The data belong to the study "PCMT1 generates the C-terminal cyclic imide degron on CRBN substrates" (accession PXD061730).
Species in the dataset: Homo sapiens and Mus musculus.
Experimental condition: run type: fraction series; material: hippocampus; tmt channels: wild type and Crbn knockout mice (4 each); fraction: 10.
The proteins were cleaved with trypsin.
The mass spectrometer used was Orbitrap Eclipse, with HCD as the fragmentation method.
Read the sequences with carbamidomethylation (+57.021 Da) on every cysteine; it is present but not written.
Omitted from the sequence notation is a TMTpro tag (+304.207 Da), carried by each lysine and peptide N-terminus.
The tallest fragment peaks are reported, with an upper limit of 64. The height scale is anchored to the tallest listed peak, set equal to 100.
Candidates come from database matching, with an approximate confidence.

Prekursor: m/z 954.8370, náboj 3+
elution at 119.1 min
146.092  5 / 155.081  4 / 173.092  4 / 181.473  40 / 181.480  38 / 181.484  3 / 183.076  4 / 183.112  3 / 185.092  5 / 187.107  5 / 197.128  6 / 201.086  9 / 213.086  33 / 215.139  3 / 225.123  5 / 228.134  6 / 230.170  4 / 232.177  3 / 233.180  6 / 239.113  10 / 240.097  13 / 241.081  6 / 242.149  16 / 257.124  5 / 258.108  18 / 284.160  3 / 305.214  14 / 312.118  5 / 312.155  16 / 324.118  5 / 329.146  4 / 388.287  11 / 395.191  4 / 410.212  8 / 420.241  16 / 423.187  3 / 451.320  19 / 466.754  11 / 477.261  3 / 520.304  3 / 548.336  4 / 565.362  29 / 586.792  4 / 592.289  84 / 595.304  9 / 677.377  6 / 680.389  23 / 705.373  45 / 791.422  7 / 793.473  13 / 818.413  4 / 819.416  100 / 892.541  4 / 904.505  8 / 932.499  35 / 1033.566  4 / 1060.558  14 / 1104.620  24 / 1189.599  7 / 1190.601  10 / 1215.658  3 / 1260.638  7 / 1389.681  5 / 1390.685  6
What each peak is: 451.320 [y1], 565.362 [y2], 680.389 [y3], 793.473 [y4], 892.541 [y5], 1104.620 [y7], 420.241 [b1], 477.261 [b2], 592.289 [b3], 705.373 [b4], 819.416 [b5], 932.499 [b6], 1060.558 [b7], 1189.599 [b8], 1260.638 [b9], 1389.681 [b10], 548.336 [y2-17], 1215.658 [y8-17], 677.377 [a4], 791.422 [a5], 904.505 [a6], 173.092 [internal-EA-28], 183.076 [internal-EA-18], 185.092 [internal-PD-28], 201.086 [internal-EA], 213.086 [internal-PD], 228.134 [internal-IN], 240.097 [internal-QE-18], 242.149 [internal-LQ], 257.124 [internal-QQ], 258.108 [internal-QE], 312.155 [internal-PDV], 329.146 [internal-QEA], 305.214 [cleaved tag], 1190.601 [b8 iso1], 1390.685 [b10 iso1]
Putative peptide: N(deam)GDINLQEAEIQQPDVLDNK
P(correct): 99%
Formula: C110[13C]14H202N28[15N]4O44; Monoisotopic mass: 2861.4904 Da; Precursor mass error: -0.4 ppm; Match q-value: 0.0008; Precursor neutral mass: 2861.489 Da; Order not shown by the fragments: I11-Q13, P14-D15